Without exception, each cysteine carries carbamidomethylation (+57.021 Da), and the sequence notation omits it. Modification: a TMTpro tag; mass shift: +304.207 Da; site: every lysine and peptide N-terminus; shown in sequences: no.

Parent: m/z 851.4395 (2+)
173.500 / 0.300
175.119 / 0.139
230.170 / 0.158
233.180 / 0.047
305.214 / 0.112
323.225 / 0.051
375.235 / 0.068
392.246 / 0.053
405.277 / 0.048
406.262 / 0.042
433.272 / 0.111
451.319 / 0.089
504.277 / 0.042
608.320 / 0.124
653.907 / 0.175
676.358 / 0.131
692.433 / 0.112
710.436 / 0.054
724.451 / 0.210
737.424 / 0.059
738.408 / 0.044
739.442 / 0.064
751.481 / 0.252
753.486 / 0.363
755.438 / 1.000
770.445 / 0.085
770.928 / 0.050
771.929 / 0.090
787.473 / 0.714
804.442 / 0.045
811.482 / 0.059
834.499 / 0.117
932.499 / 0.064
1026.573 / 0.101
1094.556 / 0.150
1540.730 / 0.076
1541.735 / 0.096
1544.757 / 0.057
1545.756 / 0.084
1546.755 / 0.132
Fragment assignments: 175.119 is y1, 305.214 is whole tag, 375.235 is y3, 392.246 is b1, 504.277 is y4, 608.320 is b3, 804.442 is b5, 932.499 is b6, 1094.556 is y9
First choice: SSEPVQHEESIR - high, 90%
Intensity explained: 14% | Cleavages seen: 7 of 11 | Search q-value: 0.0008 | Precursor neutral mass: 1700.864 Da

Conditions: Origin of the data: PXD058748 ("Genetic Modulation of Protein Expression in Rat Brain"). Sample origin: Rattus norvegicus. Conditions of this sample: material: whole brain. The proteins underwent trypsin digestion. MS2 spectra: HCD, acquired on Orbitrap Fusion.